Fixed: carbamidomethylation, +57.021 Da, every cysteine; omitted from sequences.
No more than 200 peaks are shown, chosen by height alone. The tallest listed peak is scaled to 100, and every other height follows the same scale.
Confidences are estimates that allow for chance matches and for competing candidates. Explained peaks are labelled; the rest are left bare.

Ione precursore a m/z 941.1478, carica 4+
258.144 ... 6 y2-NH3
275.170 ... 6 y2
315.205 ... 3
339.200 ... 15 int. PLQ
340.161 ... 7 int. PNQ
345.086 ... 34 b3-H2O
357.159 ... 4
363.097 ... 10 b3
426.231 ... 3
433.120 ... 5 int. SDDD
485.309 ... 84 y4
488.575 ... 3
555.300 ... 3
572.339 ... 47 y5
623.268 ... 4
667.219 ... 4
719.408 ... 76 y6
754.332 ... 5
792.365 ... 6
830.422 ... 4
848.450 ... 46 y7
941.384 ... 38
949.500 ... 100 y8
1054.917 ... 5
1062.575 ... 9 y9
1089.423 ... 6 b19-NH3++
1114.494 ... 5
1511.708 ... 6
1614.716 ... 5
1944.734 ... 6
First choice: DSCPNQEGLDAIHNFMDYSDDDCLTEFSPLQK
Confidence: probable, 90%
PTMs: only the fixed ones | Elemental formula: C158H233N41O60S3 | Calculated monoisotopic mass: 3760.5604 Da | Mass error: +0.5 ppm | Cleavages seen: 8 of 31 | Protein match: Peptidase M43 pregnancy-associated plasma-A domain-containing protein (SMACR_00679, A0A8S8ZXY7) | Species: Sordaria macrospora | Order taken from the database: D1-C3, P4-C23, P29-L30, Q31-K32

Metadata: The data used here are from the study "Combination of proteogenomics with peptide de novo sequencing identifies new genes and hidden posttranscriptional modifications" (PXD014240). Sample organism: Sordaria macrospora. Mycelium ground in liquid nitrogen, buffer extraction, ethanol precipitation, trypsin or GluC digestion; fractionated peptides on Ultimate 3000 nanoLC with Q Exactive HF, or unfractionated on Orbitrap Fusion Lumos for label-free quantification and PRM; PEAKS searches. The sample: strain: R19027 (wild type); genotype: wild type; genome: PRJNA391581; material: mycelium; time: 7 days; medium: BMM liquid medium; method: trypsin digestion, pH 8. The protease here was trypsin.